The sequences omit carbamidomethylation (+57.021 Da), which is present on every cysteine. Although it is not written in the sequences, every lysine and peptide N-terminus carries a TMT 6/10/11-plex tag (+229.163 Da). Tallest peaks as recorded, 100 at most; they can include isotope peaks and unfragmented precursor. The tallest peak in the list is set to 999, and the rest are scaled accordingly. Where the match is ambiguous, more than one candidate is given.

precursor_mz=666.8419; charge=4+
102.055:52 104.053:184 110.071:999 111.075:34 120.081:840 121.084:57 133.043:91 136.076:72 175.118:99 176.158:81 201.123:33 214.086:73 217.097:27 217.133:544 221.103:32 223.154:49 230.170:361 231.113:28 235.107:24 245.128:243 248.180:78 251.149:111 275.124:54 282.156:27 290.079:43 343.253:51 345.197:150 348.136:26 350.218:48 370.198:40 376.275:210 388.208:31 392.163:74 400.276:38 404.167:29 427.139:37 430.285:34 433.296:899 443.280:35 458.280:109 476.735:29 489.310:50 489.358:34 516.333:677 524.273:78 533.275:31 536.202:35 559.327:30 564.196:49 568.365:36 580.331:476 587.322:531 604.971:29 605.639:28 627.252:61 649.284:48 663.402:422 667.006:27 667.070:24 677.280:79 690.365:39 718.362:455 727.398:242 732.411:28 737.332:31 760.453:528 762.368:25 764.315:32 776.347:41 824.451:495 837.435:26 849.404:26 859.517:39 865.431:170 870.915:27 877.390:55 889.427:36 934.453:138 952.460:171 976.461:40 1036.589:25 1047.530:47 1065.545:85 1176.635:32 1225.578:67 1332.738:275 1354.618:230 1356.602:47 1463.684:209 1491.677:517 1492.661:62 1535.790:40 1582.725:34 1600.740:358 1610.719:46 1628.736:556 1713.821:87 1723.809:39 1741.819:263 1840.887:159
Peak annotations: 102.055: Imm-E; 104.053: Imm-M; 110.071: Imm-H; 111.075: Imm-H isotope; 120.081: Imm-F; 121.084: Imm-F isotope; 133.043: Imm-C(cam); 201.123: int SL; 217.097: int FS-H2O; 217.133: int PF-CO; 223.154: int HL-CO; 230.170: cleaved tag; 235.107: int FS; 245.128: int PF; 251.149: int HL; 275.124: int HH; 282.156: y3-NH3²⁺; 290.079: int CE; 345.197: b1; 350.218: int HLV; 376.275: y1; 388.208: int HHL; 392.163: int PFM[Oxidation]; 404.167: int EHH; 427.139: int CEH; 430.285: a2; 433.296: y2; 458.280: b2; 516.333: y3-CH4SO; 559.327: a3; 564.196: int CEHH; 580.331: y3; 587.322: b3; 663.402: y4-CH4SO; 690.365: a4; 718.362: b4; 727.398: y4; 737.332: b10-H2O²⁺; 760.453: y5-CH4SO; 824.451: y5; 837.435: a5; 859.517: y6-CH4SO; 865.431: b5; 934.453: b6-H2O; 952.460: b6; 1047.530: b7-H2O; 1065.545: b7; 1225.578: b8; 1354.618: b9; 1463.684: a10; 1491.677: b10; 1535.790: y11-CH4SO; 1600.740: a11; 1610.719: b11-H2O; 1628.736: b11; 1713.821: a12; 1723.809: b12-H2O; 1741.819: b12; 1840.887: b13
Suggested sequence: DIEMFSLCEHHLVPFM[Oxidation]GK
Reliability: confident, 99%
Mods: oxidation on M16 | Chemical formula: C114[13C]8H188N26[15N]2O32S3 | Monoisotopic mass: 2663.3316 Da | Explained intensity: 86% | Bonds covered: 17 of 17 | Source protein: GTP cyclohydrolase 1 (NEMVEDRAFT_v1g199909, A7RNY6) | Organism: Nematostella vectensis | Measured neutral mass: 2663.338 Da | Residues whose order the peaks leave open: none

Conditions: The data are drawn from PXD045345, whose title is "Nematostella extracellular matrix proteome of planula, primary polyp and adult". The specimen is from Nematostella vectensis. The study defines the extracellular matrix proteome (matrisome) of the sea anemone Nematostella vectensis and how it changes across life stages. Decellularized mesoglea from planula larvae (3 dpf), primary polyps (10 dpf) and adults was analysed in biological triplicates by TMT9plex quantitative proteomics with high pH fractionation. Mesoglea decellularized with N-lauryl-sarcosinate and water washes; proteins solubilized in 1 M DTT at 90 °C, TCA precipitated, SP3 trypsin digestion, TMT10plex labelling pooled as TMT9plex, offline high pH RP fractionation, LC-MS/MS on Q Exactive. Recorded for this sample: material: decellularized mesoglea (extracellular matrix). Proteolysis was carried out with trypsin. The instrument was Q Exactive.